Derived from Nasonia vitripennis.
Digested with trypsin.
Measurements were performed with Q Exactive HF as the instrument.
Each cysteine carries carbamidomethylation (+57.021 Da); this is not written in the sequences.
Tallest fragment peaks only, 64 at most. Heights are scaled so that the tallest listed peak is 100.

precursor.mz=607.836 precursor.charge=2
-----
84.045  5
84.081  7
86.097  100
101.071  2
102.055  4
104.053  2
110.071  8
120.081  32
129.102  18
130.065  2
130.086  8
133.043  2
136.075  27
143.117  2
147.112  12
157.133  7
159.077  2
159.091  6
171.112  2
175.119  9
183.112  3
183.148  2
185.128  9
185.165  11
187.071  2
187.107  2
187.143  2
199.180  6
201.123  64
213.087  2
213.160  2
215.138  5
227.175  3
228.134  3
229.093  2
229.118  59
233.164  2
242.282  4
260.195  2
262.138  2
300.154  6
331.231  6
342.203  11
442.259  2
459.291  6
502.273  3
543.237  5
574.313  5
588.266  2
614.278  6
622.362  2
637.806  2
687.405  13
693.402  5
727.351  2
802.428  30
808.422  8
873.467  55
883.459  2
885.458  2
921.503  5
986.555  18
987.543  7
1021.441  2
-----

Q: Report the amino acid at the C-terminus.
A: It is lysine (K).

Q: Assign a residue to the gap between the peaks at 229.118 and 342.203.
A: Observed 113.085, residue mass 113.084, matched to leucine or isoleucine (L/I).

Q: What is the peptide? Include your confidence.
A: DLIADLDQALK (confidence 0.99)

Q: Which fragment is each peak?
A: 84.045 Q-NH3 immonium; 84.081 K-NH3 immonium; 86.097 L/I immonium; 101.071 Q immonium; 129.102 y1-H2O; 130.086 y1-NH3; 147.112 y1; 157.133 internal-IA-CO; 159.077 internal-AD-CO; 185.128 internal-IA; 187.071 internal-AD; 199.180 internal-LI-CO; 201.123 a2; 227.175 internal-LI; 229.118 b2; 260.195 y2; 300.154 internal-IAD; 331.231 y3; 342.203 b3; 442.259 y4-NH3; 459.291 y4; 574.313 y5; 687.405 y6; 802.428 y7; 873.467 y8; 986.555 y9